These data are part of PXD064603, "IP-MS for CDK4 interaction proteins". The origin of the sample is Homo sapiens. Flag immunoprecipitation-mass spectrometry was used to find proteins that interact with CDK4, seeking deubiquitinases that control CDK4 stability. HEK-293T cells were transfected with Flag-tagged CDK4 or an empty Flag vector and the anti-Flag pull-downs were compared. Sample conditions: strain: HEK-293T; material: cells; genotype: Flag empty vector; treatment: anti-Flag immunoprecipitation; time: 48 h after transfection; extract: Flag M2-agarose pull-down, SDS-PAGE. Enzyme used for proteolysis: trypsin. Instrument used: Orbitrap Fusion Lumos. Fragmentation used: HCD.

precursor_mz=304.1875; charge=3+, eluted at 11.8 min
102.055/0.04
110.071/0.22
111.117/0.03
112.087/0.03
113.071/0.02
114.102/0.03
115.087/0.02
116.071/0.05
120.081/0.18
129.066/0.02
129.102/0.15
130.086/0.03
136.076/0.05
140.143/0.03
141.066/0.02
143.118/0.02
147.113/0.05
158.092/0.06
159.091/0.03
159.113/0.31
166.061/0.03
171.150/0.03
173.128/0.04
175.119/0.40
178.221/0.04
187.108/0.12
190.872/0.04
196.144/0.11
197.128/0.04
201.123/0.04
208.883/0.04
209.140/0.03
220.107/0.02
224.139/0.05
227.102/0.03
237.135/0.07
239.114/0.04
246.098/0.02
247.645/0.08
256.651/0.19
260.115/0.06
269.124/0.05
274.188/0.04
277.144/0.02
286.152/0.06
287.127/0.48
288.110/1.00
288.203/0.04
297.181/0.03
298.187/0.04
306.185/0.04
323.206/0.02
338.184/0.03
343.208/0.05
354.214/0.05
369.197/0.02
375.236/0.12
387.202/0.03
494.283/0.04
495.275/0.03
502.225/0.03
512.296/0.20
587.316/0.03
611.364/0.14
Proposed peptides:
1) LSVVHTVR (prob. 99%)
Elemental formula: C40H71N13O11 | Matched intensity: 32% | Bond coverage: 6 of 7 | Species: Homo sapiens | Observed mass: 909.541 Da | Stretches of unproven order: L1-S2
Explained peaks: {"y1": 175.119, "y2": 274.188, "y3": 375.236, "y4": 512.296, "y4^2": 256.651, "y5": 611.364, "y5^2": 306.185, "b2": 201.123, "y1-NH3": 158.092, "y4-H2O": 494.283, "y4-H2O^2": 247.645, "y5-H2O^2": 297.181, "a2": 173.128, "p-H2O^3": 298.187, "int(VHT)": 338.184, "immonium H": 110.071, "immonium R-NH3": 112.087}